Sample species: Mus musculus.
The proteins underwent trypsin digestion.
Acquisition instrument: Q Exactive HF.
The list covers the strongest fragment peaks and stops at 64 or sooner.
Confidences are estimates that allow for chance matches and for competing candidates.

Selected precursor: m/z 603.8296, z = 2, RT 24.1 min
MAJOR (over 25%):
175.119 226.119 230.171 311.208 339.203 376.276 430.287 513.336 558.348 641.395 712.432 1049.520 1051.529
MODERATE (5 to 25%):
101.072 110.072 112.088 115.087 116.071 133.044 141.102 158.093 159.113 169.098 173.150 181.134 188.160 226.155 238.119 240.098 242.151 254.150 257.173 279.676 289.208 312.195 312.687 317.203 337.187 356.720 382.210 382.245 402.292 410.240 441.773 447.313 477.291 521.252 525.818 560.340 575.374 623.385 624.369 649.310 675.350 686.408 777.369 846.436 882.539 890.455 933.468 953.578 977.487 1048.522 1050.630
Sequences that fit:
1. (+229.16)-SIQQC(+57.02)SVR | 99%
Formula: C46[13C]4H88N15[15N]O16S; Precursor mass error: +4.7 ppm; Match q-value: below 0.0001; Source protein: Fibrillin-2 (Fbn2, Q61555); Location: 145-152; Species: Mus musculus; Observed mass: 1205.645 Da
Peak assignments: 101.072 = immonium Q; 112.088 = immonium R-NH3; 133.044 = immonium C(cam); 158.093 = y1-NH3; 175.119 = y1; 230.171 = tag ion; 289.208 = a1; 317.203 = b1; 402.292 = a2; 430.287 = b2; 521.252 = y4; 558.348 = b3; 649.310 = y5; 686.408 = b4; 777.369 = y6; 846.436 = b5; 890.455 = y7; 933.468 = b6